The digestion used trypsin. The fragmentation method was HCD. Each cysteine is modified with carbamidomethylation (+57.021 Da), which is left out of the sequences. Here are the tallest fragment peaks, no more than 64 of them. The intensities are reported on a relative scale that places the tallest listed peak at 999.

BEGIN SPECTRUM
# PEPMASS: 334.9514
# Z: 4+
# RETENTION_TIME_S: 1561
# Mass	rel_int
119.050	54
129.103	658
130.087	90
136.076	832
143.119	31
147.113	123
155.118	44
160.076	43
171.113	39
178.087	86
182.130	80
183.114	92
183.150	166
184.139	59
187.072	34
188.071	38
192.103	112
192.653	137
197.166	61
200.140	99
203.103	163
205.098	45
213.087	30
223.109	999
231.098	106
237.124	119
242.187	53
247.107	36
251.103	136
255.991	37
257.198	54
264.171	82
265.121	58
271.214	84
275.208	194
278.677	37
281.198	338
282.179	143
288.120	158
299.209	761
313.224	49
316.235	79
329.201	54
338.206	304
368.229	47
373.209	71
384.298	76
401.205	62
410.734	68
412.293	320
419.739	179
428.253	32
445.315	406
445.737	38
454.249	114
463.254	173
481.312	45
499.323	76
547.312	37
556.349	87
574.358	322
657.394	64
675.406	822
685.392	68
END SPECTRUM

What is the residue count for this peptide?
It contains 12 residues.

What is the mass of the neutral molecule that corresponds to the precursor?
1335.776 Da, where the mass equals 4 times (m/z − 1.00728).

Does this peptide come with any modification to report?
None to report.

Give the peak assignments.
{"y1": 147.113, "y2": 275.208, "y4": 445.315, "y5": 574.358, "y6": 675.406, "y6++": 338.206, "y7++": 419.739, "y8++": 463.254, "b2": 200.140, "b3": 299.209, "b4": 412.293, "b5": 499.323, "y1-H2O": 129.103, "y1-NH3": 130.087, "y2-H2O": 257.198, "y5-H2O": 556.349, "y5-H2O++": 278.677, "y6-H2O": 657.394, "y6-H2O++": 329.201, "y7-H2O++": 410.734, "y8-H2O++": 454.249, "b2-H2O": 182.130, "b2-NH3": 183.114, "b3-H2O": 281.198, "b3-NH3": 282.179, "b5-H2O": 481.312, "a3": 271.214, "a4": 384.298, "internal AV-CO": 143.119, "internal AV": 171.113, "internal EG": 187.072, "internal TE-CO": 203.103, "internal TE-H2O": 213.087, "internal SY-CO": 223.109, "internal TE": 231.098, "internal YT-CO": 237.124, "internal LK": 242.187, "internal YT-H2O": 247.107, "internal SY": 251.103, "internal YT": 265.121, "internal TEG": 288.120, "internal TEGL": 401.205, "internal EGLK": 428.253, "immonium Y": 136.076}

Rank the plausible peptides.
KAVISYTEGLKK
Match probability: 99%

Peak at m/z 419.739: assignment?
The peak at m/z 419.739 belongs to y7++, i.e. the last 7 residues (YTEGLKK), charge 2+.

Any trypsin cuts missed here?
Missed cleavage count: 2; located after K1 and K11.